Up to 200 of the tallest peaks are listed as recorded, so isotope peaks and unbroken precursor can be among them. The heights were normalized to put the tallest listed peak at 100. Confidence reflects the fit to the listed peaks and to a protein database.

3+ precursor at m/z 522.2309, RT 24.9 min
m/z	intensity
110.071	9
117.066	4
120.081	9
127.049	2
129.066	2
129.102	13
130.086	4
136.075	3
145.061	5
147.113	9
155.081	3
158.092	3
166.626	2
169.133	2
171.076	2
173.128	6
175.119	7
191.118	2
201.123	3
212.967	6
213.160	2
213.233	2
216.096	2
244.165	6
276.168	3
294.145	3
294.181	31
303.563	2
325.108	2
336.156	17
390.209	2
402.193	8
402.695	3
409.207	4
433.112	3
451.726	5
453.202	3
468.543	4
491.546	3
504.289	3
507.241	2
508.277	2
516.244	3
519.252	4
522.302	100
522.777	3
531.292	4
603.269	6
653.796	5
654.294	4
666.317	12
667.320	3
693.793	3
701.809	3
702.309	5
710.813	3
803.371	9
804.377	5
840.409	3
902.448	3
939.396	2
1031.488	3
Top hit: GSNTC(pam)EVHFENTR
Posterior probability: 99%
Alternative assignments: none close
Modifications: propionamide on C5
Molecular formula: C63H97N21O24S
Backbone bonds with an ion: 11 of 12
Precursor neutral mass: 1563.671 Da
Fragment matches:
110.071 immonium H
117.066 a2
120.081 immonium F
127.049 b2-H2O
145.061 b2
158.092 y1-NH3
175.119 y1
216.096 internal NT
276.168 y2
390.209 y3
402.193 y6(2+)
402.695 y6(2+) isotope
451.726 y7(2+)
507.241 y8-H2O(2+)
516.244 y8(2+)
519.252 y4
603.269 y9(2+)
653.796 y10(2+)
654.294 y10(2+) isotope
666.317 y5
667.320 y5 isotope
701.809 y11-H2O(2+)
702.309 y11-NH3(2+)
710.813 y11(2+)
803.371 y6
804.377 y6 isotope
902.448 y7
1031.488 y8

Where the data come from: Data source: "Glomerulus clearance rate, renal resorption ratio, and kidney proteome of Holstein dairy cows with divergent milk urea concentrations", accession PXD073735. Organism: Bos taurus. Experimental condition: strain: German Holstein; material: kidney cortex and medulla; medium: total mixed ration, 15% crude protein. The sample was digested using trypsin. Spectra were acquired on Q Exactive HF.